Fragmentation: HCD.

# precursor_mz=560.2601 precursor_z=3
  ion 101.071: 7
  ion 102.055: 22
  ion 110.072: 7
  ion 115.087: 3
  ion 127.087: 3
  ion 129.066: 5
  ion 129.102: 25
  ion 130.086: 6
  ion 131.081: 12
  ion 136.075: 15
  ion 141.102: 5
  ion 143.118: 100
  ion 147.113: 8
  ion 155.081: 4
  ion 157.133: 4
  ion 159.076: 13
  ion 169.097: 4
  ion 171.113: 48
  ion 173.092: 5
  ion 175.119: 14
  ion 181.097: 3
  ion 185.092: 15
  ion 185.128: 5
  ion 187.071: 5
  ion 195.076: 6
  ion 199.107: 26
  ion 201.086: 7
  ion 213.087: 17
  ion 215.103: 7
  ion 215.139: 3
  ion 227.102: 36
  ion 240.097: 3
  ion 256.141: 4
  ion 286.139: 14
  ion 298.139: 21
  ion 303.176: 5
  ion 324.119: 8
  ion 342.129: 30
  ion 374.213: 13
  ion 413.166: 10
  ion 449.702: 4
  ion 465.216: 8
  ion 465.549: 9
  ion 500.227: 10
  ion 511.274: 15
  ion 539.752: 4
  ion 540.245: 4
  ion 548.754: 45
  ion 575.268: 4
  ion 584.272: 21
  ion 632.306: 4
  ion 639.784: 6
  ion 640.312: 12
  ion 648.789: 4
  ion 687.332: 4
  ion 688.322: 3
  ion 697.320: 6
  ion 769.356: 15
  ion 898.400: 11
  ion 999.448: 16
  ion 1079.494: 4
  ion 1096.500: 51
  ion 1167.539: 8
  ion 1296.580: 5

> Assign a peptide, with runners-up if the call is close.
AVDPEAPTEEEHAQR - 99%

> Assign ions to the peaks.
Imm-Q = 101.071, Imm-E = 102.055, Imm-H = 110.072, internal AP-CO = 141.102, a2 = 143.118, internal AP = 169.097, b2 = 171.113, internal EA-CO = 173.092, y1 = 175.119, internal PT-H2O = 181.097, internal DP-CO = 185.092, internal PT = 199.107, internal EA = 201.086, internal DP = 213.087, internal VD = 215.103, internal PE = 227.102, y4 2+ = 256.141, b3 = 286.139, internal PEA = 298.139, y2 = 303.176, internal DPE-H2O = 324.119, internal DPE = 342.129, y3 = 374.213, internal DPEA = 413.166, y7 2+ = 449.702, y12 3+ = 465.216, y12 3+ isotope = 465.549, y8 2+ = 500.227, y4 = 511.274, y9-H2O 2+ = 539.752, y9-NH3 2+ = 540.245, y9 2+ = 548.754, y10-H2O 2+ = 575.268, y10 2+ = 584.272, y11-H2O 2+ = 639.784, y5 = 640.312, y11 2+ = 648.789, y12 2+ = 697.320, y6 = 769.356, y7 = 898.400, y8 = 999.448, y9 = 1096.500, y10 = 1167.539, y11 = 1296.580